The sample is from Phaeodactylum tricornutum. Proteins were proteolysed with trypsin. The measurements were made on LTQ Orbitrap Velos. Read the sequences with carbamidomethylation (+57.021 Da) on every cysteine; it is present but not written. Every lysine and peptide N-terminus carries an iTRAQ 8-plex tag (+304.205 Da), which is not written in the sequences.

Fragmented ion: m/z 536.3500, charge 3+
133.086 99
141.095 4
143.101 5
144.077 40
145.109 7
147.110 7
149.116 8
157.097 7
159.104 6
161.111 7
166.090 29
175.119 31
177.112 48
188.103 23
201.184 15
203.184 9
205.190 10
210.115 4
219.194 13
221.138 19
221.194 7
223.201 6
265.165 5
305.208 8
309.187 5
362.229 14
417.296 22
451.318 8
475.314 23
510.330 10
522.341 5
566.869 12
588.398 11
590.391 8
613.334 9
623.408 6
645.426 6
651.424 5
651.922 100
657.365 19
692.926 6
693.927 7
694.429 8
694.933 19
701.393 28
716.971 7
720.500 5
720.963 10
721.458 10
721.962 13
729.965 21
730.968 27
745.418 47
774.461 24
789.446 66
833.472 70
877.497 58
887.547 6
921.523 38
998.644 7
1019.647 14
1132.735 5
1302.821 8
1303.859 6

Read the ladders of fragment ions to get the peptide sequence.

From precursor m/z 536.3500 and charge 3+, the neutral mass comes to 1606.028 Da.

Series: y; read from: C-terminus; start: water plus a proton (19.018):
y1 175.119: +156.101 = R
y3 720.500: +545.381 = maybe K(+304.21) + L/I; order not shown
y? 1019.647: +299.147 = maybe L/I + W; order not shown
y? 1132.735: +113.088 = L/I
What remains between the final y ion and the whole peptide (MH+)? 474.30 = maybe A + V, or G + L/I, after taking off the terminal +304.21; order not shown

b-ion series, N-terminus onward, starting at 1.007 (a proton):
b1 362.229: +361.222 = G with the terminal +304.21
b2 475.314: +113.085 = L/I
b3 588.398: +113.084 = L/I
b4 645.426: +57.028 = G
b5 774.461: +129.035 = E
b6 887.547: +113.086 = L/I
Between the last b ion and the whole peptide (MH+ - H2O): 701.48 = a gap of unknown composition

So far the sequence reads GLLGEL[545.381]R, with masses in place of the unread parts. Read L as L or I.

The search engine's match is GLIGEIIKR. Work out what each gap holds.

545.381 Da is IK[iTRAQ8plex], whose residues add up to 545.384.
Calculated mass 1606.039 Da; observed 1606.028 Da.

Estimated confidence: 99%
Peak assignments:
  175.12 y1
  720.50 y3
  417.30 y4^2
  1019.65 y6
  510.33 y6^2
  1132.74 y7
  566.87 y7^2
  623.41 y8^2
  362.23 b1
  475.31 b2
  588.40 b3
  645.43 b4
  774.46 b5
  887.55 b6
  716.97 b8^2
  590.39 y2-17